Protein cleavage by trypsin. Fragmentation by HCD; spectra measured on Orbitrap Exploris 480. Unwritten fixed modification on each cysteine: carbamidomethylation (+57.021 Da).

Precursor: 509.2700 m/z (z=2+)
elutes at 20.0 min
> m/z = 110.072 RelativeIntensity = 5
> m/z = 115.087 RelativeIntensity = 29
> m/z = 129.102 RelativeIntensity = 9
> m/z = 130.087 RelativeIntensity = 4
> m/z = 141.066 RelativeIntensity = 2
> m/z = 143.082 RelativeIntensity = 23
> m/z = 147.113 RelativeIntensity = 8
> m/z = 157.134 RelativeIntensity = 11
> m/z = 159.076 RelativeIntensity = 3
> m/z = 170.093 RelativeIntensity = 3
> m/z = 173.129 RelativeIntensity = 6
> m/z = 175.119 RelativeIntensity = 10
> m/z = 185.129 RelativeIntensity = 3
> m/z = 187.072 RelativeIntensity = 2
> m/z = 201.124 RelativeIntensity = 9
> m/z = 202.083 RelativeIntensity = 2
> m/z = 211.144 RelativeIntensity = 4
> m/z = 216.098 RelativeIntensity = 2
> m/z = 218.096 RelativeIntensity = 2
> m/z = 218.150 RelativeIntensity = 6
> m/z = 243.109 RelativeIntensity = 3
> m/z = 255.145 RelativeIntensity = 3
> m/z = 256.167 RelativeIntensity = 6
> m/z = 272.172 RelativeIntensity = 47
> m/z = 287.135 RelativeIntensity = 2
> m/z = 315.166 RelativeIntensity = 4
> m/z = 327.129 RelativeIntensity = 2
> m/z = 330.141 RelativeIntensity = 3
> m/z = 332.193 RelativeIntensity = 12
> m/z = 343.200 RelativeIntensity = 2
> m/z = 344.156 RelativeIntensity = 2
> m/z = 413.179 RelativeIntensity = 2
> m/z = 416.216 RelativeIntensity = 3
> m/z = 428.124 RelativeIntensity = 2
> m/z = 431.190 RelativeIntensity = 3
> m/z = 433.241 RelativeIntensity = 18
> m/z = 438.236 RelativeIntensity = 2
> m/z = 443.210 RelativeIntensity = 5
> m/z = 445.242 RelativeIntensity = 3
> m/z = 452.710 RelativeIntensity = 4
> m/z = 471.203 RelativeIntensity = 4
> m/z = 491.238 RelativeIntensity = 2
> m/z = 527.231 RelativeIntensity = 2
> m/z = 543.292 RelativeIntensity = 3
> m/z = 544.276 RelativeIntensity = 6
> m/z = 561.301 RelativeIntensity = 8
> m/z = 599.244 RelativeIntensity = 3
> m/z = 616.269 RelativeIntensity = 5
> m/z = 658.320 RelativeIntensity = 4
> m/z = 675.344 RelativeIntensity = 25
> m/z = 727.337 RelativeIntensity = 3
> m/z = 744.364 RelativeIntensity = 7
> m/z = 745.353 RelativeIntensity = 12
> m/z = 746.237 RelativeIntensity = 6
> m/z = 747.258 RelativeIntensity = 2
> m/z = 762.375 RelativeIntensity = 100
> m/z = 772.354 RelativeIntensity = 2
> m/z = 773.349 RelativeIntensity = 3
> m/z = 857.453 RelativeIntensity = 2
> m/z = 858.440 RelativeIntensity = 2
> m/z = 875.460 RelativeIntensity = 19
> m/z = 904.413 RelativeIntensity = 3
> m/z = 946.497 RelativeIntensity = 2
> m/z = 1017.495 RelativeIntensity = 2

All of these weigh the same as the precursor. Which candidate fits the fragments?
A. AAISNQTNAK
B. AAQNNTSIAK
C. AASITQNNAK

A
Matching b and y ions: 13 for A, 6 for B and 9 for C.

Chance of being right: 0.99
Peak assignments: 115.087 is a2, 129.102 is y1-H2O, 130.087 is y1-NH3, 143.082 is b2, 147.113 is y1, 157.134 is internal-AI-CO, 185.129 is internal-AI, 201.124 is y2-NH3, 202.083 is internal-SN, 216.098 is internal-TN, 218.150 is y2, 243.109 is internal-NQ, 256.167 is b3, 287.135 is internal-TNA, 315.166 is y3-NH3, 330.141 is internal-SNQ, 332.193 is y3, 343.200 is b4, 344.156 is internal-NQT, 416.216 is y4-NH3, 431.190 is internal-SNQT, 433.241 is y4, 438.236 is y8(2+), 543.292 is y5-H2O, 544.276 is y5-NH3, 561.301 is y5, 658.320 is y6-NH3, 675.344 is y6, 744.364 is y7-H2O, 745.353 is y7-NH3, 762.375 is y7, 857.453 is y8-H2O, 858.440 is y8-NH3, 875.460 is y8, 946.497 is y9